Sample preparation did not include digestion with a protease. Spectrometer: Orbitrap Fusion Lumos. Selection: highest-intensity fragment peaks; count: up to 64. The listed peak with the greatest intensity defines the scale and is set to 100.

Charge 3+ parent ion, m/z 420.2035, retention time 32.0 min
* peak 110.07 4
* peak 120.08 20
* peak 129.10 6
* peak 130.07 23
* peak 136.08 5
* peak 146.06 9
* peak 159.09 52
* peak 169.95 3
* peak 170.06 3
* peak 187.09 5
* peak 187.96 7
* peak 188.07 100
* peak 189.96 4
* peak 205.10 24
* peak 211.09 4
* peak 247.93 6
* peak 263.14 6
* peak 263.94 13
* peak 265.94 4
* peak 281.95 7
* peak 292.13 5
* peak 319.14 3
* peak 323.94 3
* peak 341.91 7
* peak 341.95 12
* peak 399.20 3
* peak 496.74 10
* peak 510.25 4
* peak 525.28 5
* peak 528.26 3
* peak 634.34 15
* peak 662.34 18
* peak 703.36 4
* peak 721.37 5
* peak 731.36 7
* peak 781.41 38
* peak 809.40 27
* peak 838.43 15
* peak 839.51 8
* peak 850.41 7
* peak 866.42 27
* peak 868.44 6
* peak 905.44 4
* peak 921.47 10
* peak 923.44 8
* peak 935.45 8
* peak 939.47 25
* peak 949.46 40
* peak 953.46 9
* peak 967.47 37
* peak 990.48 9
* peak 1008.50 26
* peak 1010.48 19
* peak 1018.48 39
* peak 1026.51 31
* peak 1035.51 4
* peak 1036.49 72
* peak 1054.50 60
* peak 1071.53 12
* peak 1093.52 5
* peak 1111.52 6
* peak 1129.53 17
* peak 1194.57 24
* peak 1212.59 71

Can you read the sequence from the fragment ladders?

With m/z 420.2035 and charge 3+, the precursor has a neutral mass of 1257.589 Da.

b ions in order from the N-terminus, measured from a proton (1.007):
b(n) 525.28: +524.27 = a gap, left open
b(n) 662.34: +137.06 = H
b(n) 809.40: +147.06 = F
b(n) 866.42: +57.02 = G
b(n) 967.47: +101.05 = T
b(n) 1054.50: +87.03 = S
Spacing between the final b ion and MH+ minus water: 186.09 = W

Result: [gap 524.27]HFGTSW, incomplete where a mass is shown.

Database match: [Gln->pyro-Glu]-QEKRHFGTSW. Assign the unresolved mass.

The gap of 524.27 is [Gln->pyro-Glu]-QEKR, calculated 524.271.
Calculated mass 1257.589 Da; observed 1257.589 Da.

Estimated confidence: 0.99
Fragment matches:
Imm-H: 110.07
Imm-F: 120.08
Imm-W: 159.09
y1-18: 187.09
y1: 205.10
b4^2: 263.14
y2: 292.13
b4: 525.28
a5: 634.34
b5: 662.34
a6: 781.41
b6: 809.40
a7: 838.43
b7: 866.42
a8: 939.47
b8-18: 949.46
b8: 967.47
a9: 1026.51
b9-18: 1036.49
b9: 1054.50